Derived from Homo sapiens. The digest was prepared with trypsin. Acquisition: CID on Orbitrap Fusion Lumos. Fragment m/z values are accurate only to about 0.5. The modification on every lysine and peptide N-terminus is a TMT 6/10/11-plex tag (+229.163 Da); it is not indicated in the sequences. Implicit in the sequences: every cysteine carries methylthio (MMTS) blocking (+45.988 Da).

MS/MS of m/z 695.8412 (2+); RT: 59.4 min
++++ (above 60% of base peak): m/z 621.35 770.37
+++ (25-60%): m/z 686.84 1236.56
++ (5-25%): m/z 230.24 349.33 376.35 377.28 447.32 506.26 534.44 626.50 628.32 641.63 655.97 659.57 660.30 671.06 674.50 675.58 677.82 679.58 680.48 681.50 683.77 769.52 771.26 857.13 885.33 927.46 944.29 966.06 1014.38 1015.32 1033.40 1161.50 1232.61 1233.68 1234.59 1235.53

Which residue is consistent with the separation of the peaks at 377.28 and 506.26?
Taking the difference yields 128.98, in agreement with glutamate (E), residue mass 129.04.

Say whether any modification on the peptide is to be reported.
No, none to report.

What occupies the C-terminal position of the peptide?
That is lysine (K).

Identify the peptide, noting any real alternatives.
FEDCSSAK - 99%

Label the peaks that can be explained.
376.35	y1
447.32	y2
534.44	y3
770.37	y5
885.33	y6
1014.38	y7
377.28	b1
506.26	b2
944.29	b6
349.33	a1
621.35	y4 or b3
686.84	precursor-H2O++
771.26	y5 isotope

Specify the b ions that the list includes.
b1, b2 and b6.